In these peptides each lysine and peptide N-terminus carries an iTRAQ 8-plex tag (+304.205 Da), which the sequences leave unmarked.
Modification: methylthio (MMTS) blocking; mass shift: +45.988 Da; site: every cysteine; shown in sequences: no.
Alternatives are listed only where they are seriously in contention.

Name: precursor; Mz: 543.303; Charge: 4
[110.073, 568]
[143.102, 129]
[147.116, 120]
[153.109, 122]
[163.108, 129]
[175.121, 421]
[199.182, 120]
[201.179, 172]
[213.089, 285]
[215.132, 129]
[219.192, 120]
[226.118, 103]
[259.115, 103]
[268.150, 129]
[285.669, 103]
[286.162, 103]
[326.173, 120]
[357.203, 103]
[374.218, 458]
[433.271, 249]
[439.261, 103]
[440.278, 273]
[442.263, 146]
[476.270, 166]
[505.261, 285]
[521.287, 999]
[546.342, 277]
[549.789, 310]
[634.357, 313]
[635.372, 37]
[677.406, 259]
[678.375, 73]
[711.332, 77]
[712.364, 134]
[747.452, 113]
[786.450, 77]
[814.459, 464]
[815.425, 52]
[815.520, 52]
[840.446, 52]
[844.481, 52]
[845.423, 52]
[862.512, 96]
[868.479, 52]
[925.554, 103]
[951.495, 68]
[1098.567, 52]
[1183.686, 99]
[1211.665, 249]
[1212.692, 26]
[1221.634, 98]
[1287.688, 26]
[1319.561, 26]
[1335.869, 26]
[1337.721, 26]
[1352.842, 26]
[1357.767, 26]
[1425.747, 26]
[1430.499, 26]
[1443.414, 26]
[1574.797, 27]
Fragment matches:
110.073 → imm. H
175.121 → y1
213.089 → PD internal
326.173 → IPD internal
374.218 → y3
433.271 → b1
521.287 → y4
549.789 → b6++
634.357 → y5
677.406 → b3
712.364 → b9++
747.452 → y6
814.459 → b4
844.481 → y7-H2O
951.495 → b5
1098.567 → b6
1211.665 → b7
Proposed peptides:
* QIMHHFIPDLLFAQR (0.99)
Intensity explained: 55%
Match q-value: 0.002
From protein: Paired amphipathic helix protein Sin3a (SIN3A, Q96ST3)
Protein positions: 814-828

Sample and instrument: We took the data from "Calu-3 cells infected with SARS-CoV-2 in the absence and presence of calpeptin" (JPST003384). Sample: Homo sapiens. Conditions of this sample: strain: Calu-3; material: cells. The digesting enzyme was trypsin. Data were collected on TripleTOF 5600.